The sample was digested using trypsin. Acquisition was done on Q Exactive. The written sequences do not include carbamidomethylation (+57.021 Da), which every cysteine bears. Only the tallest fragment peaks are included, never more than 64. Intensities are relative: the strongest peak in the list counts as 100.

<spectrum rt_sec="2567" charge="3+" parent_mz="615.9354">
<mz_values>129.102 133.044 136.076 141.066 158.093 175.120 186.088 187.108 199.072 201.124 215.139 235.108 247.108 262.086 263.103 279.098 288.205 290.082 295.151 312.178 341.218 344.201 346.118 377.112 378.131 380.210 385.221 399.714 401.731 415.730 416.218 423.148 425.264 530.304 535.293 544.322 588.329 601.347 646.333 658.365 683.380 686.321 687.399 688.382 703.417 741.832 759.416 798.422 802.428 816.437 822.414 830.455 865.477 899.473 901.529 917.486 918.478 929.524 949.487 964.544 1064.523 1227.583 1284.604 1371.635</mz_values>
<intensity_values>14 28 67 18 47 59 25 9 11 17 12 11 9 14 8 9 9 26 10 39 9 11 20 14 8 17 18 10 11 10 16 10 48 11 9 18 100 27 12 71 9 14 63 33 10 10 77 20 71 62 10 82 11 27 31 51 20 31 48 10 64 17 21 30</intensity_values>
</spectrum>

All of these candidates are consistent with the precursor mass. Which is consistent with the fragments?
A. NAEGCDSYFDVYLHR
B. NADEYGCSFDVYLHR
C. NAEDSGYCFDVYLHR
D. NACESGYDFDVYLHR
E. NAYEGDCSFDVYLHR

NACESGYDFDVYLHR, option D. Compare the matched b and y ions: 9 for A, 9 for B, 9 for C, 15 for D and 9 for E.

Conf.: confident
Assignments: [(133.044, "C(cam) immonium"), (136.076, "Y immonium"), (158.093, "a2"), (175.120, "y1"), (186.088, "b2"), (235.108, "int DF-CO"), (262.086, "int CE-CO"), (263.103, "int DF"), (279.098, "int YD"), (290.082, "int CE"), (295.151, "y2-NH3"), (312.178, "y2"), (344.201, "y5++"), (346.118, "b3"), (377.112, "int CES"), (378.131, "int DFD"), (425.264, "y3"), (588.329, "y4"), (686.321, "y11++"), (687.399, "y5"), (741.832, "y12-H2O++"), (802.428, "y6"), (949.487, "y7"), (1064.523, "y8"), (1227.583, "y9"), (1284.604, "y10"), (1371.635, "y11")]